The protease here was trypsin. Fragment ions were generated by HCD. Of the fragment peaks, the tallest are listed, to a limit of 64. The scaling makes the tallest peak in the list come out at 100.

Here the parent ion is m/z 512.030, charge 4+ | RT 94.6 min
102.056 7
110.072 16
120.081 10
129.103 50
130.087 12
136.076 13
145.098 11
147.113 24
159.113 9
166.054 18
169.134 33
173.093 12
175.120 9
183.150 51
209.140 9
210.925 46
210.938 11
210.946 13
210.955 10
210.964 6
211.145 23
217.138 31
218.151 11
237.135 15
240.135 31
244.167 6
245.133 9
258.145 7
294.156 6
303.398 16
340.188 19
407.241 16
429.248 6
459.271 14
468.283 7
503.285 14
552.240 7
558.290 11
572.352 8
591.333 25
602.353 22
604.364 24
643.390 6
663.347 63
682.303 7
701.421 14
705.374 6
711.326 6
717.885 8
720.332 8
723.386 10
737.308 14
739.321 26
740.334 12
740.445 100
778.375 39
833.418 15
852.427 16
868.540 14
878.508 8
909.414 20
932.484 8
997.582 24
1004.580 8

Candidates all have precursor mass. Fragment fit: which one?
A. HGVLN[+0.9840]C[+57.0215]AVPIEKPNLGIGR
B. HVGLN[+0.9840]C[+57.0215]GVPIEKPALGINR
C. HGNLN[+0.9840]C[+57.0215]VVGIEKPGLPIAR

Final answer: B, HVGLN[+0.9840]C[+57.0215]GVPIEKPALGINR.

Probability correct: 98%
Assigned peaks: imm E = 102.06 | imm H = 110.07 | y_1 = 175.12 | a_2 = 209.14 | b_2 = 237.14 | b_3 = 294.16 | internal-PIE = 340.19 | b_4 = 407.24 | y_4 = 459.27 | internal-PIEK = 468.28 | y_5 = 572.35 | y_11 2+ = 604.36 | y_6 = 643.39 | b_6 = 682.30 | a_7 = 711.33 | b_7 = 739.32 | y_7 = 740.45 | y_8 = 868.54 | y_9 = 997.58